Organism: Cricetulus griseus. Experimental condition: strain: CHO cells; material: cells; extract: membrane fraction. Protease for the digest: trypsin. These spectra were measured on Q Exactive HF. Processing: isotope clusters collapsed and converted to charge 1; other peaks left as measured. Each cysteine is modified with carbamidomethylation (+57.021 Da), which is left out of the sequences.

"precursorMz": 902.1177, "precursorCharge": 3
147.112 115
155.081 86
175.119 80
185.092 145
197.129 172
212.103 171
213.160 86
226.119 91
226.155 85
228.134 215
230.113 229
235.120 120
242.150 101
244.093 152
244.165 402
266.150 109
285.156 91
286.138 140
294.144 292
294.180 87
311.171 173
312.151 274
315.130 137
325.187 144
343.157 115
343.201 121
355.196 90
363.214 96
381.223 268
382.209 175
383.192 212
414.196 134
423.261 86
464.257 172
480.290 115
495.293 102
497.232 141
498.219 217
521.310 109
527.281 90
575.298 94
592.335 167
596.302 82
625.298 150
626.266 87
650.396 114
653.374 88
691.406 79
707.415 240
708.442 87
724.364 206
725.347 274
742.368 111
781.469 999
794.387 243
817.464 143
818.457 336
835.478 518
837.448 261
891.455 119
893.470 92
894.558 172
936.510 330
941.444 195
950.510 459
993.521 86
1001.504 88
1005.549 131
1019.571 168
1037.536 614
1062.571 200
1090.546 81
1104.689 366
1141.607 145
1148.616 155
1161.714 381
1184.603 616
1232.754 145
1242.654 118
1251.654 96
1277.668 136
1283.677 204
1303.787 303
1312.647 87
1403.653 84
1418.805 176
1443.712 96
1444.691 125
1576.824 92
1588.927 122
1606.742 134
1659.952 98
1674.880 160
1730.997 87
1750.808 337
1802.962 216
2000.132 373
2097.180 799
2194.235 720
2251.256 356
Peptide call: QTVADQVLVGSYCVFSN[Deamidated]QGGLVHPK (near certain)
Mods: deamidation on N17
Elemental formula: C119H186N32O38S
Error: -0.5 ppm
Bonds covered: 16 of 24
Protein: Eukaryotic translation initiation factor 6 (Eif6, G3HAQ2)
Neutral mass: 2703.331 Da
Residues the ladder does not order: Q1-T2, V3-V7, L8-V9, G10-S11, G20-L21
Peak assignments: 147.112 -> y(1), 212.103 -> b(2)-H2O, 226.155 -> y(2)-H2O, 228.134 -> internal GGL, 230.113 -> b(2), 244.165 -> y(2), 286.138 -> internal VAD, 311.171 -> b(3)-H2O, 312.151 -> b(3)-NH3, 315.130 -> internal ADQ, 363.214 -> y(3)-H2O, 381.223 -> y(3), 382.209 -> b(4)-H2O, 383.192 -> b(4)-NH3, 414.196 -> internal VADQ, 480.290 -> y(4), 497.232 -> b(5)-H2O, 498.219 -> b(5)-NH3, 625.298 -> b(6)-H2O, 626.266 -> b(6)-NH3, 650.396 -> y(6), 707.415 -> y(7), 724.364 -> b(7)-H2O, 725.347 -> b(7)-NH3, 742.368 -> b(7), 818.457 -> y(8)-NH3, 835.478 -> y(8), 837.448 -> b(8)-H2O, 936.510 -> b(9)-H2O, 950.510 -> y(9), 993.521 -> b(10)-H2O, 1037.536 -> y(10), 1184.603 -> y(11), 1283.677 -> y(12), 1403.653 -> b(13)-H2O, 1443.712 -> y(13), 1606.742 -> y(14), 1750.808 -> y(16)